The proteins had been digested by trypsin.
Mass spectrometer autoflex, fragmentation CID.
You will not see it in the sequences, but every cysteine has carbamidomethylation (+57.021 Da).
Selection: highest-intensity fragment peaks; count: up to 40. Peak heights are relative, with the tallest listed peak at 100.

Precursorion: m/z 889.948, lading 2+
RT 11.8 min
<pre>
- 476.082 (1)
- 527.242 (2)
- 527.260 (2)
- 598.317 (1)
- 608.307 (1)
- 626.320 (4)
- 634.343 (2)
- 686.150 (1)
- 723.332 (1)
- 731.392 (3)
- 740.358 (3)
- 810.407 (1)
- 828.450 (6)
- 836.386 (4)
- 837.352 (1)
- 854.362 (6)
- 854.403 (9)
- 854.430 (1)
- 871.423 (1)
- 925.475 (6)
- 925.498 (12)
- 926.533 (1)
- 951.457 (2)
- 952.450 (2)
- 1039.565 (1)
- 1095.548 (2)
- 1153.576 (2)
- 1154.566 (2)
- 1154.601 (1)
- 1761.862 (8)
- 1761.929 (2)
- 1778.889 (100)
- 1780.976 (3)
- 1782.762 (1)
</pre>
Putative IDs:
1) APTAADVNNPPPPTSTTK	very likely
Chemical formula: C76H123N21O28
Matched intensity: 78%
Bond coverage: 8 of 17
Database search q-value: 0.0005
Precursor neutral mass: 1777.881 Da
Stretches of unproven order: P2-D6, P13-K18
Peaks accounted for:
m/z 1778.889: precursor
m/z 925.498: y9
m/z 854.403: b9
m/z 828.450: y8
m/z 836.386: b9-H2O
m/z 626.320: b7
m/z 740.358: b8
m/z 731.392: y7
m/z 1153.576: y11
m/z 527.242: b6
m/z 951.457: b10
m/z 634.343: y6
m/z 598.317: a7
m/z 608.307: b7-H2O
m/z 854.430: y17²⁺
m/z 723.332: b8-NH3